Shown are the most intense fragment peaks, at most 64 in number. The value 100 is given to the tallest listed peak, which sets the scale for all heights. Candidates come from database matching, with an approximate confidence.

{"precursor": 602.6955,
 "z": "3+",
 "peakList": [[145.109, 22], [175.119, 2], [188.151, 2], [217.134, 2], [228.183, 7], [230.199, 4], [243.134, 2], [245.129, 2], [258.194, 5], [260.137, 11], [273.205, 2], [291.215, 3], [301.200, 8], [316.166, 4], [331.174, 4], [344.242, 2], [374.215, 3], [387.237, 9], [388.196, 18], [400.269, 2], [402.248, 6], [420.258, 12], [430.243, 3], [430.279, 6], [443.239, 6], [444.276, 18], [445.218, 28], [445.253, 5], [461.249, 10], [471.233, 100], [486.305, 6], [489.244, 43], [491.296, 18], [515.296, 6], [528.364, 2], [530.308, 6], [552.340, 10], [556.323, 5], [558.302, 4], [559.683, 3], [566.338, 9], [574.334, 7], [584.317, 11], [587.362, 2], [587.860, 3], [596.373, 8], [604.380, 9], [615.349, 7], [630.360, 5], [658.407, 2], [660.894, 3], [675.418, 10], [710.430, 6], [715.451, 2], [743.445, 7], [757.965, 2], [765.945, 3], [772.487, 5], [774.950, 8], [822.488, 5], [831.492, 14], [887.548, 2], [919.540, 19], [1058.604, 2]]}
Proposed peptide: [iTRAQ4plex]-IEVEK[iTRAQ4plex]PFAIAK[iTRAQ4plex]E - 0.99
PTMs: an iTRAQ 4-plex tag on the N-terminus, an iTRAQ 4-plex tag on K5 and an iTRAQ 4-plex tag on K11
Precursor error: -1.0 ppm
Cleavages seen: 10 of 11
Protein match: Peptidyl-prolyl cis-trans isomerase B (Ppib, P24369)
Organism: Mus musculus
Precursor neutral mass: 1805.065 Da
Order taken from the database: K11-E12
Fragment ions: intact tag (145.109); y7 (919.540); y3 (491.296); b5^2 (444.276); y2 (420.258); y5 (675.418); y4 (604.380); b7^2 (566.338); b2 (387.237); y8^2 (596.373); y11^2 (774.950); b4 (615.349); b3 (486.305); y2-H2O (402.248); y10^2 (710.430); internal PFAIAK[iTRAQ4plex] (772.487); b1 (258.194); internal EVEK[iTRAQ4plex] (630.360); y6 (822.488); internal PFA (316.166); a1 (230.199); y8-NH3^2 (587.860); y9^2 (660.894); y11-H2O^2 (765.945); b5 (887.548); internal AIAK[iTRAQ4plex] (528.364)

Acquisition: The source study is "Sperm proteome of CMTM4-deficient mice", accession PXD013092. Source species: Mus musculus. The sample: material: sperm; itraq mix: Cmtm4 knockout and wild type. Cleavage enzyme: trypsin. Note that the instrument was Q Exactive.